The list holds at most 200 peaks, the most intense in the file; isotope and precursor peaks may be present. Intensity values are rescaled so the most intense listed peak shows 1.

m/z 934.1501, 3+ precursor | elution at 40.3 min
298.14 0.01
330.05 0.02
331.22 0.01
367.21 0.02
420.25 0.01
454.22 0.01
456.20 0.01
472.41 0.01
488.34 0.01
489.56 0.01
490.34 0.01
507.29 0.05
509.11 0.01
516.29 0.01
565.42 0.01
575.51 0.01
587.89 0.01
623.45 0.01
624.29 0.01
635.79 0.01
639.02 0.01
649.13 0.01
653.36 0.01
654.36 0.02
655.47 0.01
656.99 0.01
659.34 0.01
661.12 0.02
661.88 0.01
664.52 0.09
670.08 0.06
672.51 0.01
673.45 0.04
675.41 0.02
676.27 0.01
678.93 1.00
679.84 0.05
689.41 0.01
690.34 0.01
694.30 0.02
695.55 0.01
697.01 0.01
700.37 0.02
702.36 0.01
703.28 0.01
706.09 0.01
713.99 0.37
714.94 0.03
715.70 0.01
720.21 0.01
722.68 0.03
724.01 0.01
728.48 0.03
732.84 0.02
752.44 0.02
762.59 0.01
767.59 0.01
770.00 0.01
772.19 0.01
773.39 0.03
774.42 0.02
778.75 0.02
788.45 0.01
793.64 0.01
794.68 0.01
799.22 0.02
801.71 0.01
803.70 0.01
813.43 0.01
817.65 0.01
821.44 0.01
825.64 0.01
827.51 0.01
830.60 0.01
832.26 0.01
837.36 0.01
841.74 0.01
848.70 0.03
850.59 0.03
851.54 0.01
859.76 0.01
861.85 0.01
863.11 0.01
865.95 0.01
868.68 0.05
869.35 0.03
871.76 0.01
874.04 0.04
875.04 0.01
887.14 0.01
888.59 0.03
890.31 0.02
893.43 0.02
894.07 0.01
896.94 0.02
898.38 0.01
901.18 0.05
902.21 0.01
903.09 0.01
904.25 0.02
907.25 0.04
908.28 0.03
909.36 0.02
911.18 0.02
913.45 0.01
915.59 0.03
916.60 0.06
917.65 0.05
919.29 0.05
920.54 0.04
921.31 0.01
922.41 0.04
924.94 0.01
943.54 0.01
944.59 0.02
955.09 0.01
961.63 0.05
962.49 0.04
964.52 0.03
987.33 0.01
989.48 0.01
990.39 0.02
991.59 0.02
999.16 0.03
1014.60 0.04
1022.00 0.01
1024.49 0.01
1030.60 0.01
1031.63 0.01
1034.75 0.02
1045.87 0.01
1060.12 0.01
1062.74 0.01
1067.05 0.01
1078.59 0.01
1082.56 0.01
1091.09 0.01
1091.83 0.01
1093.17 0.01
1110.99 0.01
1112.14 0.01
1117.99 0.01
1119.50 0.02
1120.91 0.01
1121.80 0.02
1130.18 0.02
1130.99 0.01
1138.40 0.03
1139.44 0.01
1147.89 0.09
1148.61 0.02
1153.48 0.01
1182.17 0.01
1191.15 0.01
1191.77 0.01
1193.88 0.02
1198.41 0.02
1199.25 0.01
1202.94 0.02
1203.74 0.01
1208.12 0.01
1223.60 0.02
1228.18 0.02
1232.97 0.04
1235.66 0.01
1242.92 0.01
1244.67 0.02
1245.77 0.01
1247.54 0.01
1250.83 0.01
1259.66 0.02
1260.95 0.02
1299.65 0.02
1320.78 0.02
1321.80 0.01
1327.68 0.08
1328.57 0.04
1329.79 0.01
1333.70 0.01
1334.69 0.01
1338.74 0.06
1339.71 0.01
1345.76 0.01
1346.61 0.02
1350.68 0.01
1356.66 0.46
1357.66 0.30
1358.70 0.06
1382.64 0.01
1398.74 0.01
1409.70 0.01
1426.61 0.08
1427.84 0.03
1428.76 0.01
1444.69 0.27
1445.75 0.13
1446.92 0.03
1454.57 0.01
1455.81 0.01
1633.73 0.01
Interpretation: SPLVYNVTSPWTVPPTAAADLLSTDGK [99%]
Molecular formula: C127H198N30O41; Monoisotopic mass: 2799.4331 Da; Precursor mass error: -1.6 ppm; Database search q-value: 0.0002; Measured neutral mass: 2799.428 Da; Order not shown by the fragments: S1-V7, T8-S9, P10-W11, P15-A17, A18-D20, S23-K27
Peak identities: y7^2+ = 367.21, y5 = 507.29, b12-18^2+ = 664.52, y14^2+ = 678.93, b13-18^2+ = 713.99, y15^2+ = 728.48, b7 = 773.39, b7 iso1 = 774.42, y18^2+ = 920.54, b9 = 961.63, y10 = 990.39, y20^2+ = 1014.60, b22^2+ = 1147.89, b11 = 1244.67, b11 iso1 = 1245.77, y13 = 1259.66, y14 = 1356.66, y14 iso1 = 1357.66, b13-18 = 1426.61, b13 = 1444.69, b13 iso1 = 1445.75

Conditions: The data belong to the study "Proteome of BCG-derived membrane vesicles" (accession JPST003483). The biological source of the sample is Mycobacterium tuberculosis variant bovis BCG. Conditions of this sample: strain: BCG; material: membrane vesicles; extract: SDS-PAGE in-gel tryptic digest. Digested with trypsin. The mass spectrometer used for acquisition was LTQ Orbitrap Velos Pro. Fragments were measured at unit resolution, so match them within 0.5 m/z.